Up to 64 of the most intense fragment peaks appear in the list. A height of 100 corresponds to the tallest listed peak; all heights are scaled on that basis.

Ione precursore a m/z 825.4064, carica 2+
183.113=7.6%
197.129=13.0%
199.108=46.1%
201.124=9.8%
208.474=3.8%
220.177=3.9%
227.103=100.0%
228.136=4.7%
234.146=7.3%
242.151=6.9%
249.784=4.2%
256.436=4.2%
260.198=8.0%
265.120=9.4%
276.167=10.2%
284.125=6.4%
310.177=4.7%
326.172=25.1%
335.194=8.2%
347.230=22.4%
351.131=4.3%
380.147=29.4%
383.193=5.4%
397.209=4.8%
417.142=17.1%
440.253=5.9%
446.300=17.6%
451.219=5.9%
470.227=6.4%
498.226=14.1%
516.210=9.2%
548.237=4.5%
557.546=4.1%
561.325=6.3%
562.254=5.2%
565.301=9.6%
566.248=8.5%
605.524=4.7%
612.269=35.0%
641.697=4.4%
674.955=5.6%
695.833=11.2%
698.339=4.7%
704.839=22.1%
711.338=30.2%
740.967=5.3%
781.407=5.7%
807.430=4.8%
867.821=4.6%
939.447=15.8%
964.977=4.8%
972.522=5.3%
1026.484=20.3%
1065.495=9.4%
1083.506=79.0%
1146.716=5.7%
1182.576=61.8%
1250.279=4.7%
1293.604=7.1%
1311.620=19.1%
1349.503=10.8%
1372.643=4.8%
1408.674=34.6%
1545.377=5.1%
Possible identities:
  AAVPEVGSIDVNM[Dioxidation]TSK | 90%
Modified residues: dioxidation on M13
Calculated monoisotopic mass: 1648.7978 Da
Error: +0.3 ppm
Backbone bonds with an ion: 11 of 15
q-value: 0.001
Taxon: Chlorobaculum tepidum
Assignments: 234.146 [y2 +SK], 335.194 [y3 +T], 498.226 [y4 +M[Dioxidation]], 612.269 [y5 +N], 711.338 [y6 +V], 939.447 [y8 +ID], 470.227 [y8^2], 1026.484 [y9 +S], 1083.506 [y10 +G], 1182.576 [y11 +V], 1311.620 [y12 +E], 1408.674 [y13 +P], 704.839 [y13^2], 242.151 [b3 +AAV], 1065.495 [y10-18], 1293.604 [y12-18], 695.833 [y13-18^2], 183.113 [int(SI-18)], 197.129 [int(VP)], 199.108 [int(PE-28)], 201.124 [int(SI)], 227.103 [int(PE)], 326.172 [int(VPE)], 383.193 [int(PEVG)], 397.209 [int(AVPE)]

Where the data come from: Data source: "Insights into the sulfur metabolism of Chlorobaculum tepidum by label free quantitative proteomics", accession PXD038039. Sample origin: Chlorobaculum tepidum TLS. Conditions of this sample: material: extracellular sulfur globules; time: 40 hours post incubation. Cleaved with trypsin. The fragmentation method was HCD.